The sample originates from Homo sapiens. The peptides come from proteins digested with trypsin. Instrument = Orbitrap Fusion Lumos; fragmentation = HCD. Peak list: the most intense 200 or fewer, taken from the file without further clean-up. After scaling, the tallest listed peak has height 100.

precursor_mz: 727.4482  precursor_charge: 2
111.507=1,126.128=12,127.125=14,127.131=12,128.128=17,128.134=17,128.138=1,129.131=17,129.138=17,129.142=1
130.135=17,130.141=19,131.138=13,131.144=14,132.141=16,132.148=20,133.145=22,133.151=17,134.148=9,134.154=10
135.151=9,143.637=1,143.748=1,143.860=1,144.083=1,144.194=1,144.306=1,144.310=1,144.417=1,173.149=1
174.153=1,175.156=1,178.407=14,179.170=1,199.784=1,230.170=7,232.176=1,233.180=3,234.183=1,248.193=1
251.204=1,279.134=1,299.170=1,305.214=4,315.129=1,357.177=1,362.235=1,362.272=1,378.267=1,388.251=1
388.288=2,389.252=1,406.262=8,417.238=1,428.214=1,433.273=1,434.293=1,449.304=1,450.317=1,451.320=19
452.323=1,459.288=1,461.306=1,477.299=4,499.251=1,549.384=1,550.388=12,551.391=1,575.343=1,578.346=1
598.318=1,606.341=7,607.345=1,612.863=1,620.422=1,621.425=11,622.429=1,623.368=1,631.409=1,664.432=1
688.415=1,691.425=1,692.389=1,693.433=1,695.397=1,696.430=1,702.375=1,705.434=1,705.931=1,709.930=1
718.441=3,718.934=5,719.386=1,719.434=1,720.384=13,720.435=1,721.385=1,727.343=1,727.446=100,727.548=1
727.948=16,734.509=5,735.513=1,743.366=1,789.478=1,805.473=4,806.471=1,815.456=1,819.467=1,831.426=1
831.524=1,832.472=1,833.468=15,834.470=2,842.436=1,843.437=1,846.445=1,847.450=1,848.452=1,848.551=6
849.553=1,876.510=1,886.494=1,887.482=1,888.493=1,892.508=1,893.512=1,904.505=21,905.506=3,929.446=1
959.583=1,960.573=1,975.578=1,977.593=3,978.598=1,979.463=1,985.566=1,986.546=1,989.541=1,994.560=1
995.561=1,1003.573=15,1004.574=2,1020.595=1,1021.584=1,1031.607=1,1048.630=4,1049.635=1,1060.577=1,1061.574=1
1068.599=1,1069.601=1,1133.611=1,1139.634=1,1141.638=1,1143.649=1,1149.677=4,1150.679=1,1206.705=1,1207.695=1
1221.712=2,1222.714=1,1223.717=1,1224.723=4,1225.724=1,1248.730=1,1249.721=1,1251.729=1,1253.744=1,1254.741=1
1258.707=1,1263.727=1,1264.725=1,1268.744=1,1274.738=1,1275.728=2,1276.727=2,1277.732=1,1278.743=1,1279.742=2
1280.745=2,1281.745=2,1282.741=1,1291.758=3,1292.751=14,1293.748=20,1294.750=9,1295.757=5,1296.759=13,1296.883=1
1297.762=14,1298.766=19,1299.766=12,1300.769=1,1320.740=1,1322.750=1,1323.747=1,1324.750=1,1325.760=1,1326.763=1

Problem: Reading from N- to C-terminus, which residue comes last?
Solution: Lysine, K.

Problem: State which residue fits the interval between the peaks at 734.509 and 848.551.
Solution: The peaks are 114.042 apart, matching asparagine (N) with residue mass 114.043.

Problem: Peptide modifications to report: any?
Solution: Affirmative: a TMTpro tag on the N-terminus and a TMTpro tag on K8.

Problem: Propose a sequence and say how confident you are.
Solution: (tmtpro)-TAENLAVK(tmtpro)
Probability: 99%

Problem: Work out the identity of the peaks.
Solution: 451.320 is y1 +K(tmtpro); 550.388 is y2 +V; 621.425 is y3 +A; 734.509 is y4 +L; 848.551 is y5 +N; 977.593 is y6 +E; 1048.630 is y7 +A; 406.262 is b1 +(tmtpro)-T; 477.299 is b2 +A; 606.341 is b3 +E; 720.384 is b4 +N; 833.468 is b5 +L; 904.505 is b6 +A; 1003.573 is b7 +V; 434.293 is y1-NH3; 831.524 is y5-NH3; 959.583 is y6-H2O; 960.573 is y6-NH3; 1031.607 is y7-NH3; 459.288 is b2-H2O; 702.375 is b4-H2O; 815.456 is b5-H2O; 886.494 is b6-H2O; 887.482 is b6-NH3; 985.566 is b7-H2O; 986.546 is b7-NH3; 378.267 is a1; 449.304 is a2; 578.346 is a3; 692.389 is a4; 805.473 is a5; 876.510 is a6; 975.578 is a7; 718.441 is parent-H2O²⁺; 718.934 is parent-NH3²⁺; 727.446 is parent²⁺; 299.170 is internal-NLA; 315.129 is internal-AEN; 357.177 is internal-ENL; 428.214 is internal-AENL; 305.214 is whole tag; 126.128 is reporter; 127.125 is reporter; 127.131 is reporter; 128.128 is reporter; 128.134 is reporter; 128.138 is reporter; 129.131 is reporter; 129.138 is reporter; 129.142 is reporter; 130.135 is reporter; 130.141 is reporter; 131.138 is reporter; 131.144 is reporter; 132.141 is reporter; 132.148 is reporter; 133.145 is reporter; 133.151 is reporter; 134.148 is reporter; 134.154 is reporter; 135.151 is reporter; 452.323 is y1 13C; 551.391 is y2 13C; 607.345 is b3 13C; 622.429 is y3 13C; 719.434 is parent-NH3²⁺ 13C; 721.385 is b4 13C; 727.948 is parent²⁺ 13C; 735.513 is y4 13C; 806.471 is a5 13C; 834.470 is b5 13C; 849.553 is y5 13C; 888.493 is b6-NH3 13C; 905.506 is b6 13C; 978.598 is y6 13C; 1004.574 is b7 13C; 1049.635 is y7 13C

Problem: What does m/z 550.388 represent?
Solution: That's y2 at m/z 550.388, in other words the last 2 residues (VK), charge 1+.

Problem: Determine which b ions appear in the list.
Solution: b1, b2, b3, b4, b5, b6 and b7.

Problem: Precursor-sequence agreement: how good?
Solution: Calc. m/z 727.4471, error +1.5 ppm.

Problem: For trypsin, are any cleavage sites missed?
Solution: None were missed.